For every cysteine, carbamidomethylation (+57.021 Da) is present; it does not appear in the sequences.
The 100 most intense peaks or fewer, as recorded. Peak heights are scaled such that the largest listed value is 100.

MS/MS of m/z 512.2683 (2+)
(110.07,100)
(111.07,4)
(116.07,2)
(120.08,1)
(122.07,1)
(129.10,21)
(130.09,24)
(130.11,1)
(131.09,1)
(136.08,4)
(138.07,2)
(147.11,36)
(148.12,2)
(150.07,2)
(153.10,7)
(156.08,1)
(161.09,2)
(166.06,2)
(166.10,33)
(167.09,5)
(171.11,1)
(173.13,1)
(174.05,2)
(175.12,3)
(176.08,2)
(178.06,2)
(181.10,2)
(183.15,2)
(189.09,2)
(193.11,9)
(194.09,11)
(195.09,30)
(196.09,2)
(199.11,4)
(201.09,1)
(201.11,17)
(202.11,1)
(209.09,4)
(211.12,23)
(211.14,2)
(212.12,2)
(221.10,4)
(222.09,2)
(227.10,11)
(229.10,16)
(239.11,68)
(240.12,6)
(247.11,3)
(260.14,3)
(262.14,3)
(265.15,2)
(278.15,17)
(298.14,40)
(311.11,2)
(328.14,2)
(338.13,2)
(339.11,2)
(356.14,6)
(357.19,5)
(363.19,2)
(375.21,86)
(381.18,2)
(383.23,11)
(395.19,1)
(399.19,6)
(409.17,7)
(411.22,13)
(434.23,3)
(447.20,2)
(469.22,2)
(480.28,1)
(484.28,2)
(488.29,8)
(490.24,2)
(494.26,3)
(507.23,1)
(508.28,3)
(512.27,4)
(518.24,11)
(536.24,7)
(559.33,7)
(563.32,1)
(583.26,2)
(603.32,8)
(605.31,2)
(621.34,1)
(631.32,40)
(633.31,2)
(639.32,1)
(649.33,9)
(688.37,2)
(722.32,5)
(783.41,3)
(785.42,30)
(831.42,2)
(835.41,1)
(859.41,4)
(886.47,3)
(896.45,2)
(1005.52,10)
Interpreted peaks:
  147.11 y1
  278.15 y2
  375.21 y3
  488.29 y4
  559.33 y5
  688.37 y6
  785.42 y7
  886.47 y8
  239.11 b2
  536.24 b5
  649.33 b6
  129.10 y1-H2O
  130.09 y1-NH3
  260.14 y2-H2O
  357.19 y3-H2O
  221.10 b2-H2O
  447.20 b4-H2O
  518.24 b5-H2O
  631.32 b6-H2O
  859.41 b8-H2O
  211.12 a2
  171.11 int. TP-CO
  181.10 int. TP-H2O
  183.15 int. LP-CO
  199.11 int. TP
  201.09 int. EA
  201.11 int. PM-CO
  209.09 int. PE-H2O
  211.14 int. LP
  227.10 int. PE
  229.10 int. PM
  298.14 int. PEA
  399.19 int. TPEA
  411.22 int. PEAL
  508.28 int. PEALP
  639.32 int. PEALPM
  110.07 immonium H
  111.07 immonium H isotope
  130.11 y1-H2O isotope
  131.09 y1-NH3 isotope
  148.12 y1 isotope
  202.11 int. PM-CO isotope
  212.12 a2 isotope
  240.12 b2 isotope
Leading candidate: HTPEALPMK (prob. 0.99)
PTMs: none
Calculated mass: 1022.5219 Da
Error: +0.1 ppm
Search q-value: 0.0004
From protein: Mitochondrial inner membrane protein OXA1L (LOC118274165, A0A2H1WF98)
Residues: 331-339
Protein's organism: Spodoptera frugiperda
Observed mass: 1022.522 Da
Residues the ladder does not order: none

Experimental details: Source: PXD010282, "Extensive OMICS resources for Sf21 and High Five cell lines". Organisms in this study: Spodoptera frugiperda and Trichoplusia ni. Sample details: strain: Sf21; material: cells; extract: tryptic peptides, high pH reversed-phase prefractionated; method: MaxQuant Andromeda peak list, HCD FTMS. Peptides were generated by digestion with trypsin. Processing: isotope clusters collapsed and converted to charge 1; other peaks left as measured.